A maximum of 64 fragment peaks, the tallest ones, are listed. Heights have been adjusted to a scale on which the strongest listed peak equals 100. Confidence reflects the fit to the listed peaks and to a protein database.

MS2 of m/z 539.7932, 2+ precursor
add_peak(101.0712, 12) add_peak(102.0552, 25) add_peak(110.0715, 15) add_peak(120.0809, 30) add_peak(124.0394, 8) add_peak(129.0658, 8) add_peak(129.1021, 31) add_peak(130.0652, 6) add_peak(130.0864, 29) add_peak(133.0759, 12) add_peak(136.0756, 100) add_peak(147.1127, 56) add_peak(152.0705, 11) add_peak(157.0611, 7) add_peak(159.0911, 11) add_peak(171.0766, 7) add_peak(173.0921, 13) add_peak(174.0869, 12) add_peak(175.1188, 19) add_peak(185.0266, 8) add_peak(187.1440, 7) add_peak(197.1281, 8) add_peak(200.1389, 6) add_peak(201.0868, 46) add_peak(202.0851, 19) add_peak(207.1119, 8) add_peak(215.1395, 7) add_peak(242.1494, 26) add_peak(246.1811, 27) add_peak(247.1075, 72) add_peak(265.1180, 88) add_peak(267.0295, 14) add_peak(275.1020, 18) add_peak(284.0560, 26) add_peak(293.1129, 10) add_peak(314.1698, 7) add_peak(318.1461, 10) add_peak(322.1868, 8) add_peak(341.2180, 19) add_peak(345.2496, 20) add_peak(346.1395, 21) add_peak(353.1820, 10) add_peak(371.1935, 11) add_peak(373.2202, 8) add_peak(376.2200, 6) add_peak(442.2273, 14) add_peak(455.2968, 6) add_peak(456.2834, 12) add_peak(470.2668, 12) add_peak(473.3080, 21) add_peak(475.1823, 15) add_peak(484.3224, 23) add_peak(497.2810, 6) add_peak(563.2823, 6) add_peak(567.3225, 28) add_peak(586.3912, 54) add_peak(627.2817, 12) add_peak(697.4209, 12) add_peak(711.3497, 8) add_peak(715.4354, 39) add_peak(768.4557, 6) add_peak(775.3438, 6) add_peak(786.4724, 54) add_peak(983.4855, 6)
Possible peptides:
1. EYAELQVVK (0.99)
Precursor error: +1.1 ppm; Share of listed intensity explained: 64%; Cleavages seen: 7 of 8; Species: Danio rerio; Neutral mass: 1077.572 Da; Residues whose order the peaks leave open: E1-Y2
Matched peaks: y1 (147.1127), y2 (246.1811), y3 (345.2496), y4 (473.3080), y5 (586.3912), y6 (715.4354), y7 (786.4724), b2 (293.1129), y1-H2O (129.1021), y1-NH3 (130.0864), y4-H2O (455.2968), y4-NH3 (456.2834), y6-H2O (697.4209), y7-H2O (768.4557), b2-H2O (275.1020), b3-H2O (346.1395), b4-H2O (475.1823), a1 (102.0552), a2 (265.1180), internal AE-CO (173.0921), internal AE (201.0868), internal LQ (242.1494), internal AEL (314.1698), internal LQV (341.2180), internal ELQ-H2O (353.1820), internal ELQ (371.1935), internal AELQ (442.2273), Imm-Q (101.0712), Imm-Y (136.0756)

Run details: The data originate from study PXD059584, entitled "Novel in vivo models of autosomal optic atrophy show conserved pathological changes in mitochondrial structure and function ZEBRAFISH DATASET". Sample species: Danio rerio. The sample: material: larval heads. Proteolysis was carried out with trypsin. The mass spectrometer was Q Exactive. Multiply charged fragments may be listed at their singly charged m/z, since the data were charge-deconvoluted.